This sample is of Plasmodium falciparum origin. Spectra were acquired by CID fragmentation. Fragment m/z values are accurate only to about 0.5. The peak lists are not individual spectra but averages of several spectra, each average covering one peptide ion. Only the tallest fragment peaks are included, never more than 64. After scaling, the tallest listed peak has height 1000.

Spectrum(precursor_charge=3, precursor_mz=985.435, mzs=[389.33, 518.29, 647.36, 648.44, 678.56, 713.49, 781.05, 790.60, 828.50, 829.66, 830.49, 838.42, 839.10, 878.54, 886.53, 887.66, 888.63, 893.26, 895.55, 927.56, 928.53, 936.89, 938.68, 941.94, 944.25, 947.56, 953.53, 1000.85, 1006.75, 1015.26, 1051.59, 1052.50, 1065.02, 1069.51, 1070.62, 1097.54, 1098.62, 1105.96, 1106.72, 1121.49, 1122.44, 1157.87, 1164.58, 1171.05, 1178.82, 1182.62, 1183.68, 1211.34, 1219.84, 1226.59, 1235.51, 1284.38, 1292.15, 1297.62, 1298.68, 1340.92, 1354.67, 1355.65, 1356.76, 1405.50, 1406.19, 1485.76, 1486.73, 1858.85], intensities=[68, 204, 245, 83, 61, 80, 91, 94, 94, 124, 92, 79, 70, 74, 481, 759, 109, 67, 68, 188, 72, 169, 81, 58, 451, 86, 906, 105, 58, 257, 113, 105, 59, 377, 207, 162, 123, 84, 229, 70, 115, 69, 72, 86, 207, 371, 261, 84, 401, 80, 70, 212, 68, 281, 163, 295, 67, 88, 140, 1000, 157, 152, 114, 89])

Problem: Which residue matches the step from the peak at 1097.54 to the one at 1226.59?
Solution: Between the peaks lies a gap of 129.05, matching glutamate (E), for which the residue mass is 129.04.

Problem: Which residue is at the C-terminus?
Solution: Lysine (K)

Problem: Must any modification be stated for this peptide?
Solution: Yes. Modification(s): phosphorylation on S19.

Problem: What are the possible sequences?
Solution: {"YGESYLDQILNGMDEELGS(+79.97)LEELEK": 0.99}

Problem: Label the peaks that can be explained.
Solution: y(3) 389.33 | y(4) 518.29 | y(5) 647.36 | y(5) isotope 648.44 | y(11)++ 678.56 | b(6) 713.49 | y(14)-H3PO4++ 781.05 | b(7) 828.50 | y(8)-H3PO4 886.53 | y(7) 927.56 | y(7) isotope 928.53 | y(18)-H3PO4++ 1015.26 | b(9)-H2O 1051.59 | b(9) 1069.51 | b(9) isotope 1070.62 | y(9) 1097.54 | y(9) isotope 1098.62 | b(20)-H3PO4++ 1105.96 | y(19)++ 1121.49 | b(10)-H2O 1164.58 | b(10) 1182.62 | b(10) isotope 1183.68 | y(10) 1226.59 | y(11) 1355.65

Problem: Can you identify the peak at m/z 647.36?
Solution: The peak at m/z 647.36 is y(5): the last 5 residues (EELEK), charge 1+.

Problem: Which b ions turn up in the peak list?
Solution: b6, b7, b9 and b10.

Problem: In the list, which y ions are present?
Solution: y3, y4, y5, y7, y9, y10, y11 and y19.